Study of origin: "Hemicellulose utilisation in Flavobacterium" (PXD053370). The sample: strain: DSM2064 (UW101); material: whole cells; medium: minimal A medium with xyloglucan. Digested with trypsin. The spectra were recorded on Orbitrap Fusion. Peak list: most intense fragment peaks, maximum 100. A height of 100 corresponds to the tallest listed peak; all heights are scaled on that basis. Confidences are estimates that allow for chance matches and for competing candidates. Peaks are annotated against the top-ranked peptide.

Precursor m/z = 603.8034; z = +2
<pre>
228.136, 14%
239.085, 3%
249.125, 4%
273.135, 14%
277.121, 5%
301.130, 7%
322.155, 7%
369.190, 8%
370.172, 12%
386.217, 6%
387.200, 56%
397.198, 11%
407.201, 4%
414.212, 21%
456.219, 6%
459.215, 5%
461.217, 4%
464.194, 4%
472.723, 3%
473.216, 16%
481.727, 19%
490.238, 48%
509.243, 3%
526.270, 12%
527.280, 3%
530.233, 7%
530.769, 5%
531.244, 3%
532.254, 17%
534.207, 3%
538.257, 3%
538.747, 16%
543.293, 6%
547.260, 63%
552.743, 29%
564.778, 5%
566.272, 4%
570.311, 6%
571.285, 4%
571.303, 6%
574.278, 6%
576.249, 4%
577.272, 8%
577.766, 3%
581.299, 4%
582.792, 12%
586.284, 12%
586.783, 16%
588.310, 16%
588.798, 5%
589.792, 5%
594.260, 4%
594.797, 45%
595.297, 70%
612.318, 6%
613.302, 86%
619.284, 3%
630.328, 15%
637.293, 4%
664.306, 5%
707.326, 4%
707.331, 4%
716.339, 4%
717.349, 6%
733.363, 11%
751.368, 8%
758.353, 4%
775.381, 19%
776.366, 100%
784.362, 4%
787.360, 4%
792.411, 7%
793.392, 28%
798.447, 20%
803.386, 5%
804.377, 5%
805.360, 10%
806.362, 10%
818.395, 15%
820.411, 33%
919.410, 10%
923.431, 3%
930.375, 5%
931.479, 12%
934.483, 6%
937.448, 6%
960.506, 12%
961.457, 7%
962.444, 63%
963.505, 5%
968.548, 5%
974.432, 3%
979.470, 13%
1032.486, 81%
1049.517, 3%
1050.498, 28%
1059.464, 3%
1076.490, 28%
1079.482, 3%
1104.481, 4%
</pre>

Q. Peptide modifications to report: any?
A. No, there is none to report.

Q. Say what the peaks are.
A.
b2: 228.136
internal NW-CO: 273.135
internal NW: 301.130
y3-H2O: 369.190
y3-NH3: 370.172
a3: 386.217
y3: 387.200
y6++: 397.198
internal YSR: 407.201
b3: 414.212
internal SRPD: 456.219
internal NWY: 464.194
y7-NH3++: 481.727
y7++: 490.238
y4-NH3: 526.270
y8-H2O++: 538.257
y8-NH3++: 538.747
y4: 543.293
y8++: 547.260
b4: 577.272
precursor-H2O++: 594.797
precursor-NH3++: 595.297
y5-H2O: 612.318
y5-NH3: 613.302
y5: 630.328
b5: 664.306
y6-H2O: 775.381
y6-NH3: 776.366
a6: 792.411
y6: 793.392
b6-NH3: 803.386
b6: 820.411
y7-H2O: 961.457
y7-NH3: 962.444
y7: 979.470
b8: 1032.486
y8-NH3: 1076.490

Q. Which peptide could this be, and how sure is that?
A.
  LNWYSRPDR (0.99)

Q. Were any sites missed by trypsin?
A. None present.

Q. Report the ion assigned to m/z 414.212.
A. The signal at m/z 414.212 corresponds to b3, namely the first 3 residues (LNW), charge 1+.